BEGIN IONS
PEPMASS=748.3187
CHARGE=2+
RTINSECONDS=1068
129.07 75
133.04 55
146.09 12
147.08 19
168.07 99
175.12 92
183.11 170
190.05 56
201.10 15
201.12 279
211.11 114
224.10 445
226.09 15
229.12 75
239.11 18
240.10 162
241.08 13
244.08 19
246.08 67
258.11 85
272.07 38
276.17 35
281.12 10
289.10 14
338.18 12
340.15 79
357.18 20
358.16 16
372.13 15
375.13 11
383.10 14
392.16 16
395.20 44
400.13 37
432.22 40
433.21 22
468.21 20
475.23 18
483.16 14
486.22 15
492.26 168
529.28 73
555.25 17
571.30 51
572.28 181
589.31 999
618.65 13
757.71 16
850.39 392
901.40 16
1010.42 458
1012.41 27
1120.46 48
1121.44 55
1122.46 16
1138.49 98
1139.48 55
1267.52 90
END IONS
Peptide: EVEQC[+57.0215]TC[+57.0215]PPGYR
Match probability: 99%
Modified residues: carbamidomethylation on C5 and carbamidomethylation on C7 | Calculated monoisotopic mass: 1494.6231 Da | Bonds covered: 9 of 11 | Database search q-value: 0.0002 | From protein: Basement membrane-specific heparan sulfate proteoglycan core protein (Hspg2, Q05793) | Location: 1122-1133 | Order not shown by the fragments: E1-V2, T6-C7
Peak labels: 175.12 y1 | 338.18 y2 | 395.20 y3 | 492.26 y4 | 589.31 y5 | 850.39 y7 | 1010.42 y8 | 1267.52 y10 | 229.12 b2 | 358.16 b3 | 486.22 b4 | 475.23 y4-NH3 | 572.28 y5-NH3 | 1120.46 y9-H2O | 211.11 b2-H2O | 340.15 b3-H2O | 468.21 b4-H2O | 201.12 a2 | 240.10 int. EQ-H2O | 258.11 int. EQ | 289.10 int. QC[+57.0215] | 357.18 int. VEQ | 133.04 C(cam) immonium

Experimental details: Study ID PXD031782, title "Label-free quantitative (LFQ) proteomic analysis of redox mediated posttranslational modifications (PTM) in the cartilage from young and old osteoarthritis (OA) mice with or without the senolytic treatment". Sample organism: Mus musculus. Sample details: strain: C57BL/6; material: knee joint cartilage; health: osteoarthritis (anterior cruciate ligament transection). Digestion enzyme: trypsin. Analysis was carried out on Q Exactive HF.